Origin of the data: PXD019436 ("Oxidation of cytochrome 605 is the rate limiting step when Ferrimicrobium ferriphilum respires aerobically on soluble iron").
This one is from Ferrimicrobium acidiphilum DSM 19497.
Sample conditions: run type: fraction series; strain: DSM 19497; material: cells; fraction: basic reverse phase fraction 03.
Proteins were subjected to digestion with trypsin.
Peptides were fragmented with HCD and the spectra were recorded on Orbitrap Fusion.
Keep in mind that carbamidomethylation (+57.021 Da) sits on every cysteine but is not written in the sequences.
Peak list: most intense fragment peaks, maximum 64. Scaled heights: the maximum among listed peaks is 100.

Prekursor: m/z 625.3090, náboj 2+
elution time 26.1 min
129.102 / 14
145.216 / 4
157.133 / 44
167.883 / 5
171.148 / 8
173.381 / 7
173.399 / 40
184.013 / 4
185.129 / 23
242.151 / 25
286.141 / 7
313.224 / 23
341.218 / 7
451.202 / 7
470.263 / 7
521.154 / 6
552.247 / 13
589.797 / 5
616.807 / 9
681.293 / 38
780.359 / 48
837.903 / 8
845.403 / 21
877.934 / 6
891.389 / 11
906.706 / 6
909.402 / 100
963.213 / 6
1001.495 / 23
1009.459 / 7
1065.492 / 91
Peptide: AIGVEVETM[+15.9949]ER
Chance of being right: 99%
Modified residues: oxidation on M9 | Formula: C51H88N14O20S | Error: +1.2 ppm | Bond coverage: 8 of 10 | From protein: DL-methionine transporter ATP-binding subunit (FEAC_07280, A0A0D8FWE3) | Observed mass: 1248.603 Da
Annotation:
157.133	a2
185.129	b2
242.151	b3
286.141	GVE internal
313.224	a4
341.218	b4
451.202	y3
470.263	b5
552.247	y4
589.797	y10 2+
681.293	y5
780.359	y6
845.403	y7-CH4SO
891.389	y7-H2O
909.402	y7
1001.495	y9-CH4SO
1065.492	y9